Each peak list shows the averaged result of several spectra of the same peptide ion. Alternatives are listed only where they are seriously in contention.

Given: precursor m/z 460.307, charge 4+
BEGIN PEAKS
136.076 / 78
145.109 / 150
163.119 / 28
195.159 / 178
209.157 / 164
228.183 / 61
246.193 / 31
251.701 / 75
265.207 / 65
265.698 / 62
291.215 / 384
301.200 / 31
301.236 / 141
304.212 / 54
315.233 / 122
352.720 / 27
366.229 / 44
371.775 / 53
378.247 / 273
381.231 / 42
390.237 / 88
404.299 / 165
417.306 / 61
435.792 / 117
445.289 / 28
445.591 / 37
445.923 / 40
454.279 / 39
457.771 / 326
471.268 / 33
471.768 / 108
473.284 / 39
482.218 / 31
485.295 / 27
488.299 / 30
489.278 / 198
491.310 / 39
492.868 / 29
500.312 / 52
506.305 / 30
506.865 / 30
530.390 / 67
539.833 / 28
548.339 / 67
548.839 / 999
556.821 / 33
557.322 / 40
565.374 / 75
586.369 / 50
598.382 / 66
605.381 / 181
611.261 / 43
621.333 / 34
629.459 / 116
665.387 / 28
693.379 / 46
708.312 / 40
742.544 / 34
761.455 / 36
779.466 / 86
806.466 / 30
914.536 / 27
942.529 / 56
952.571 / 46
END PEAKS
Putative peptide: (itraq4)-K(itraq4)IVIPEK(itraq4)GHIK(itraq4)
How sure: 99%
Alternative assignments: none
Chemical formula: C75[13C]12H152N20[15N]4O18 | Theoretical neutral mass: 1837.2000 Da | Intensity explained: 51%
Peak annotations:
291.215,y(1)
404.299,y(2)
598.382,y(4)
435.792,y(5) 2+
500.312,y(6) 2+
548.839,y(7) 2+
366.229,y(7) 3+
605.381,y(8) 2+
417.306,b(1)
209.157,b(1) 2+
530.390,b(2)
265.698,b(2) 2+
629.459,b(3)
315.233,b(3) 2+
742.544,b(4)
371.775,b(4) 2+
491.310,y(6)-H2O 2+
539.833,y(7)-H2O 2+
693.379,internal PEK(itraq4)GH
806.466,internal PEK(itraq4)GHI
145.109,whole tag

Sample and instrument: Sample source (organism): Plasmodium falciparum. The technique used to fragment the peptides was HCD.